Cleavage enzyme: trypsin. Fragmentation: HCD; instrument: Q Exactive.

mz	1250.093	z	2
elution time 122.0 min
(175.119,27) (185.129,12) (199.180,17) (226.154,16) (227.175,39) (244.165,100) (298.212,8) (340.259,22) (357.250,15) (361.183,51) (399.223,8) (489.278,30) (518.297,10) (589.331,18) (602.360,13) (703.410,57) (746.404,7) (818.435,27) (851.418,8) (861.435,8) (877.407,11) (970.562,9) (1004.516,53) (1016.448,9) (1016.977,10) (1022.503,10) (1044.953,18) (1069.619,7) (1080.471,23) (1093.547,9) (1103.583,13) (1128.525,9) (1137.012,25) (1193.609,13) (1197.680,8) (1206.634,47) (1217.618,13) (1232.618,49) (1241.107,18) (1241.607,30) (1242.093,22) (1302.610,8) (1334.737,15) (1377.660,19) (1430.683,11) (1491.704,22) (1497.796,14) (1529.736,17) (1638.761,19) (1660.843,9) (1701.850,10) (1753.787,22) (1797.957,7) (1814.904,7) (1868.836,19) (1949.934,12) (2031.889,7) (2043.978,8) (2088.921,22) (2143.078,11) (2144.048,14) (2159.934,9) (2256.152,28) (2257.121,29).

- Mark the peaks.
  175.119  y_1 +R
361.183  y_3 +GE
489.278  y_4 +K
602.360  y_5 +L
703.410  y_6 +T
818.435  y_7 +D
1004.516  y_8 +W
1103.583  y_9 +V
1217.618  y_10 +N
1377.660  y_11 +C(cam)
1491.704  y_12 +N
1638.761  y_13 +F
1753.787  y_14 +D
877.407  y_14(2+)
1868.836  y_15 +D
2031.889  y_16 +Y
1016.448  y_16(2+)
2088.921  y_17 +G
1044.953  y_17(2+)
2159.934  y_18 +A
1080.471  y_18(2+)
1137.012  y_19(2+) +L
227.175  b_2 +LL
340.259  b_3 +L
746.404  b_7
861.435  b_8 +D
199.180  a_2
1241.107  precursor-H2O(2+)
185.129  int(LA)
298.212  int(LLA)
1241.607  precursor-H2O(2+) 13C

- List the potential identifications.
  LLLAGYDDFNC(cam)NVWDTLKGER - 90%

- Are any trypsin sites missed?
  1 missed: after K18.

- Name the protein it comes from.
  Uncharacterized protein (NEMVEDRAFT_v1g105798, A7S5Z1), residues 284 to 304.